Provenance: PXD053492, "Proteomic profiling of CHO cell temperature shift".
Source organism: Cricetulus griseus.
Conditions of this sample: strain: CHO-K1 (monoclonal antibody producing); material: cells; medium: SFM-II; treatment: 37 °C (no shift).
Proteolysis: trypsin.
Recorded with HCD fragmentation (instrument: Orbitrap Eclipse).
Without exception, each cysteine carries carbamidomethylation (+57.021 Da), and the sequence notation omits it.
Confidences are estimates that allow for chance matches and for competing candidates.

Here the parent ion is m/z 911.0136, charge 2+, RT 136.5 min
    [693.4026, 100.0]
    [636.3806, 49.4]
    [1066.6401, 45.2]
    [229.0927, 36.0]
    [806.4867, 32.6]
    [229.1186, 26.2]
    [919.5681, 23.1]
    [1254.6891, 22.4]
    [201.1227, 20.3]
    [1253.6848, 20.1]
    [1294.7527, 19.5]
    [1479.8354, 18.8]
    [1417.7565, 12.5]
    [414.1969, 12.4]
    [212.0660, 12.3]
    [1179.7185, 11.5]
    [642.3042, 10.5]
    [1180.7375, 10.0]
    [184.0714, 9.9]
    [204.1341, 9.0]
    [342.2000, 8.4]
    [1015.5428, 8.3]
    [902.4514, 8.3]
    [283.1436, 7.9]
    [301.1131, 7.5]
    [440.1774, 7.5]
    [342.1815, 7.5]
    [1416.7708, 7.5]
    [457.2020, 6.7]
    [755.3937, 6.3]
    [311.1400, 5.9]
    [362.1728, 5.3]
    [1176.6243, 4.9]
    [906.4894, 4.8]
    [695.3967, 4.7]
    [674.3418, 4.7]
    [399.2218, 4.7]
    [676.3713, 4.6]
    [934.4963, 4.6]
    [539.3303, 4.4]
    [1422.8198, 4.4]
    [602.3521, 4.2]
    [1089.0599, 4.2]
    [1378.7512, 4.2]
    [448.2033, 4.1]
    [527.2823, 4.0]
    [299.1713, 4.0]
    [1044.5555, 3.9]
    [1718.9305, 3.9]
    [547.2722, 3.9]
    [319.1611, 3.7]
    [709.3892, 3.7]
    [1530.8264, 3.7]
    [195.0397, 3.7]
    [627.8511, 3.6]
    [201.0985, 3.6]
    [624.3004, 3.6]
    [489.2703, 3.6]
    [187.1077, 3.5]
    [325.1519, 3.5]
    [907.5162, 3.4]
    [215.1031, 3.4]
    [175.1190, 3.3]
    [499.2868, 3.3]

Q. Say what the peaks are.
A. 175.12 is y1 +R; 539.33 is y5; 636.38 is y6 +P; 693.40 is y7 +G; 806.49 is y8 +I; 919.57 is y9 +L; 1066.64 is y10 +F; 1179.72 is y11 +I; 1294.75 is y12 +D; 1422.82 is y13 +Q; 1479.84 is y14 +G; 229.12 is b2 +DL; 342.20 is b3 +L; 399.22 is b4 +G; 527.28 is b5 +Q; 642.30 is b6 +D; 755.39 is b7 +I; 902.45 is b8 +F; 1015.54 is b9 +L; 676.37 is y7-NH3; 624.30 is b6-H2O; 201.12 is a2; 499.29 is a5; 299.17 is internal-LGQ; 301.11 is internal-GQD; 414.20 is internal-LGQD; 489.27 is internal-DIFL

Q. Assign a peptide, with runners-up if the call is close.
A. DLLGQDIFLIGPPGPLR (0.99)
Probable co-eluting peptide: NNIDVFYFSTLYPLHVLFVEDGK/3 at m/z 910.80, with 204.13 is y2; 229.09 is b2; 319.16 is y3; 448.20 is y4; 457.20 is b4; 547.27 is y5; 906.49 is y8; 1253.68 is y11